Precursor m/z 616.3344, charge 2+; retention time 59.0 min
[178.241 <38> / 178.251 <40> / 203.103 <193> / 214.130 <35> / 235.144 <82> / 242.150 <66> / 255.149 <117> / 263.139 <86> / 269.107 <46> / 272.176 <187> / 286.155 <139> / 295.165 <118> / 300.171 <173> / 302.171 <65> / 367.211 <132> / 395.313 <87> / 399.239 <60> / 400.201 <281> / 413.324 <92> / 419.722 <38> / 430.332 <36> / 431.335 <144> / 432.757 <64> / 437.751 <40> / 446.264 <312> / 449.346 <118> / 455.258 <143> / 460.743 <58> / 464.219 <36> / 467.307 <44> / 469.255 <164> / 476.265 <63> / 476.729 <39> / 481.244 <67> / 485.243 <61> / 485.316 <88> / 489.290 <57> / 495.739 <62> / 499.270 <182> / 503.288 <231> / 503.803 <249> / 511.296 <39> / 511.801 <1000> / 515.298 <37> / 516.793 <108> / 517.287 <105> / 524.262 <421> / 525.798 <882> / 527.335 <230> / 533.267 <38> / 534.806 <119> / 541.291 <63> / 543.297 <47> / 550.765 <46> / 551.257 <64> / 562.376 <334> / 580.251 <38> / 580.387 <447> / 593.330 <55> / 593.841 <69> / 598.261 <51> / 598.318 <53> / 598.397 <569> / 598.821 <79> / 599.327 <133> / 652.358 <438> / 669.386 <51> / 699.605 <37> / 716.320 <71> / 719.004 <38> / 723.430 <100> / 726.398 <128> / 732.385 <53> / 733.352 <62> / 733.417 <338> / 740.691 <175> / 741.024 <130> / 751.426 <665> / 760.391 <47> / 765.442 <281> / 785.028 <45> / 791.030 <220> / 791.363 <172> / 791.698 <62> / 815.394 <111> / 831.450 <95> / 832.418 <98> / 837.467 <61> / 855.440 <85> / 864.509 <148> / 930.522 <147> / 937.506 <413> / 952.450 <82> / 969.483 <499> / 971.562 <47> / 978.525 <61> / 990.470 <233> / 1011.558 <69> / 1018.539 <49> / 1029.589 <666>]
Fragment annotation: 295.17 is y2 +LY; 481.24 is y3 +W; 1018.54 is y7; 214.13 is b2 +GR; 524.26 is b4 +YF; 652.36 is b5 +K; 751.43 is b6 +V; 937.51 is b7 +W; 469.26 is b7²⁺; 525.80 is b8²⁺ +L; 733.42 is b6-H2O; 367.21 is b6-H2O²⁺; 460.74 is b7-NH3²⁺; 516.79 is b8-H2O²⁺; 517.29 is b8-NH3²⁺; 723.43 is a6; 399.24 is int. VWL; 527.34 is int. KVWL
Candidates:
  GRYFKVWLY (confidence 0.99)
Elemental formula: C63H86N14O12 | Mass error: -0.6 ppm | Intensity explained: 29% | Bonds covered: 6 of 8 | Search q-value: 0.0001 | Source protein: Carnitine O-palmitoyltransferase 1, liver isoform (CPT1A, P50416) | Protein positions: 340-348
Probable co-eluting peptide: VYNENLVHMI (2+, m/z 616.31): 263.14 is b2; 400.20 is y3; 499.27 is y4; 726.40 is y6; 733.35 is b6; 832.42 is b7; 855.44 is y7; 969.48 is b8

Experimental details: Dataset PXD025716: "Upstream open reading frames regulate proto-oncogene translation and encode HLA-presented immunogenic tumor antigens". Material from Homo sapiens was analysed. Sample details: material: CD34-enriched hematopoietic progenitor cells from mobilized blood; clinical group: benign (no hematological malignancy); extract: HLA class I peptides (W6/32 immunoaffinity); method: nano-LC-MS/MS, Orbitrap Fusion Lumos, CID, positive. Protease: none. Precursor fragmentation: CID.